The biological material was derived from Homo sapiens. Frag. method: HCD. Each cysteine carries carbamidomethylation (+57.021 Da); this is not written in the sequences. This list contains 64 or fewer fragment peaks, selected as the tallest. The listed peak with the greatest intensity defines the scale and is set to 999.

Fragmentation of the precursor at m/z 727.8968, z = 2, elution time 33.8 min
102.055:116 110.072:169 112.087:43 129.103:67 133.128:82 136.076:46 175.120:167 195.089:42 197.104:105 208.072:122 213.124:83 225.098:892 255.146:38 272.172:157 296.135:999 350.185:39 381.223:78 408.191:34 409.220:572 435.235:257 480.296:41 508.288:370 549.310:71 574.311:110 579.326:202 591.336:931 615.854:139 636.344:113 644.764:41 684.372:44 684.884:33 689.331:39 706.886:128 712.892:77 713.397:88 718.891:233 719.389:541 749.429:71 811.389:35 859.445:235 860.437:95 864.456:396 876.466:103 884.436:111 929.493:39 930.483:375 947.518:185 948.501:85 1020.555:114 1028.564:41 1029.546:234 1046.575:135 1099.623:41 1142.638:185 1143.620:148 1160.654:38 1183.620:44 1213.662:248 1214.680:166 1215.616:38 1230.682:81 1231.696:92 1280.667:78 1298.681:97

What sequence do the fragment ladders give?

Precursor m/z 727.8968, charge 2+, neutral mass 1453.779 Da.

y series read C-terminus first; origin at water plus a proton (19.018):
y1 175.120: +156.102 = R
y2 272.172: +97.052 = P
y3 435.235: +163.063 = Y
y4 591.336: +156.101 = R
y? 876.466: +285.130 = possibly E + R, or V + W
y? 947.518: +71.052 = A
y? 1046.575: +99.057 = V
y? 1230.682: +184.107 = possibly A + L/I
The gap from the last y ion to the whole peptide (MH+) is 224.10, which corresponds to possibly H + S

b series, N-terminal end first, starting from the mass of a proton (1.007):
b2 225.098: +224.091 = possibly H + S
b3 296.135: +71.037 = A
b4 409.220: +113.085 = L/I
b5 508.288: +99.068 = V
b6 579.326: +71.038 = A
b7 636.344: +57.018 = G
b8 749.429: +113.085 = L/I
b9 864.456: +115.027 = D
b10 1020.555: +156.099 = R
b11 1183.620: +163.065 = Y
b12 1280.667: +97.047 = P
Subtracting water and the last b ion from MH+: 156.11 = R

From these steps alone: <gap 224.091>ALVAGLDRYPR. Read L as L or I.

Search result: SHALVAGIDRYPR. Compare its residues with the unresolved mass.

- SH: calculated 224.091, observed 224.091
Total: 1453.779 Da calculated, 1453.779 Da from the precursor.

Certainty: 99%
Annotation: 175.120 -> y(1)+ | 272.172 -> y(2)+ | 435.235 -> y(3)+ | 591.336 -> y(4)+ | 876.466 -> y(7)+ | 947.518 -> y(8)+ | 1046.575 -> y(9)+ | 1230.682 -> y(11)+ | 615.854 -> y(11)++ | 684.372 -> y(12)++ | 225.098 -> b(2)+ | 296.135 -> b(3)+ | 409.220 -> b(4)+ | 508.288 -> b(5)+ | 579.326 -> b(6)+ | 636.344 -> b(7)+ | 749.429 -> b(8)+ | 864.456 -> b(9)+ | 1020.555 -> b(10)+ | 1183.620 -> b(11)+ | 1280.667 -> b(12)+ | 255.146 -> y(2)-NH3+ | 574.311 -> y(4)-NH3+ | 689.331 -> y(5)-NH3+ | 859.445 -> y(7)-NH3+ | 929.493 -> y(8)-H2O+ | 930.483 -> y(8)-NH3+ | 1028.564 -> y(9)-H2O+ | 1029.546 -> y(9)-NH3+ | 1142.638 -> y(10)-NH3+ | 1213.662 -> y(11)-NH3+ | 197.104 -> a(2)+ | 381.223 -> a(4)+ | 480.296 -> a(5)+ | 718.891 -> precursor-H2O++ | 719.389 -> precursor-NH3++ | 110.072 -> imm(H) | 112.087 -> imm(R-NH3) | 136.076 -> imm(Y)